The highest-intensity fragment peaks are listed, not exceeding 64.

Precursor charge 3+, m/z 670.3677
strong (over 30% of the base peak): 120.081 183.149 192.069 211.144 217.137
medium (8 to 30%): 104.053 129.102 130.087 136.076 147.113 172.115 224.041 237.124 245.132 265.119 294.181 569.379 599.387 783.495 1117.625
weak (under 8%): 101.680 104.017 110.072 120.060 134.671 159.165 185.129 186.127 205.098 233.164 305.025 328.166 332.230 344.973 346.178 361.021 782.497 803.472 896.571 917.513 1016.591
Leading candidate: MLTYIGNVTVNGFPGIGKK, confident, 99%
Modified residues: none; Molecular formula: C92H149N23O25S; Monoisotopic mass: 2008.0816 Da; Backbone bonds with an ion: 9 of 18; Protein: Pyruvate carboxylase (pyc, Q9KWU4); Protein positions: 471-489; Precursor neutral mass: 2008.081 Da
Peak annotations:
* 104.053 = imm(M)
* 120.081 = imm(F)
* 129.102 = y1-H2O
* 130.087 = y1-NH3
* 136.076 = imm(Y)
* 147.113 = y1
* 205.098 = internal GF
* 217.137 = a2
* 237.124 = internal TY-CO
* 245.132 = b2
* 265.119 = internal TY
* 328.166 = b3-H2O
* 332.230 = y3
* 346.178 = b3
* 599.387 = y6
* 803.472 = y8
* 917.513 = y9
* 1016.591 = y10
* 1117.625 = y11

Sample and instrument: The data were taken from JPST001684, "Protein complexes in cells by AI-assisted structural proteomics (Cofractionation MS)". The sample comes from Bacillus subtilis subsp. subtilis str. 168. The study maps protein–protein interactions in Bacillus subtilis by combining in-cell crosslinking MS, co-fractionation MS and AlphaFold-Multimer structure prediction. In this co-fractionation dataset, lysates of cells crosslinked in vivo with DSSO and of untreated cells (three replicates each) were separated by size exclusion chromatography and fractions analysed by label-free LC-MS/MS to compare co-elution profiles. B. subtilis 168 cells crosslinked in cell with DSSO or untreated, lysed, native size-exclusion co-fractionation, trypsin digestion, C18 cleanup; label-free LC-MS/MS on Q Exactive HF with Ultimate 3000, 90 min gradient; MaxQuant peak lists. Proteolytic enzyme: trypsin.